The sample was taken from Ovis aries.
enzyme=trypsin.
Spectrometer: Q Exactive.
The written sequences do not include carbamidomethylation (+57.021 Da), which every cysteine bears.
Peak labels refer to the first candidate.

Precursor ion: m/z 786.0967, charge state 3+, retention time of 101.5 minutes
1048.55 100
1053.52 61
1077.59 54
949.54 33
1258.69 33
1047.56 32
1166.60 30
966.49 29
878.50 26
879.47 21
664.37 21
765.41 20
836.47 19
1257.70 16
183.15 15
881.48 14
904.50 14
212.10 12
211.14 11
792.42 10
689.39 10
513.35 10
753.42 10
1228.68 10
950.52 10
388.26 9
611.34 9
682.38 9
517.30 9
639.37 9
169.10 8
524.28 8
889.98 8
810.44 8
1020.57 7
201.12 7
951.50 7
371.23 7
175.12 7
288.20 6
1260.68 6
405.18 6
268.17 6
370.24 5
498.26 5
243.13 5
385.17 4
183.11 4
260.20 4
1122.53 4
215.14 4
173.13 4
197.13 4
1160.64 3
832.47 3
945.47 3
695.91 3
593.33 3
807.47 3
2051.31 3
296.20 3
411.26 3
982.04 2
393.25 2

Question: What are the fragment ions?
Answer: 260.20 -> y2, 388.26 -> y3, 517.30 -> y4, 664.37 -> y5, 792.42 -> y6, 966.49 -> y8, 1053.52 -> y9, 1166.60 -> y10, 169.10 -> b2, 268.17 -> b3, 765.41 -> b8, 878.50 -> b9, 949.54 -> b10, 1020.57 -> b11, 1077.59 -> b12, 370.24 -> y3-H2O, 371.23 -> y3-NH3, 173.13 -> LS-CO internal, 183.11 -> LS-H2O internal, 197.13 -> PV internal, 201.12 -> LS internal, 215.14 -> EL-CO internal, 243.13 -> EL internal, 385.17 -> PASE internal, 405.18 -> QFE internal, 498.26 -> PASEL internal, 611.34 -> PASELL internal

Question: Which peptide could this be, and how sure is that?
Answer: APVPASELLAAGILSSSQFEQLK
Match confidence: near certain
Also possible: none in contention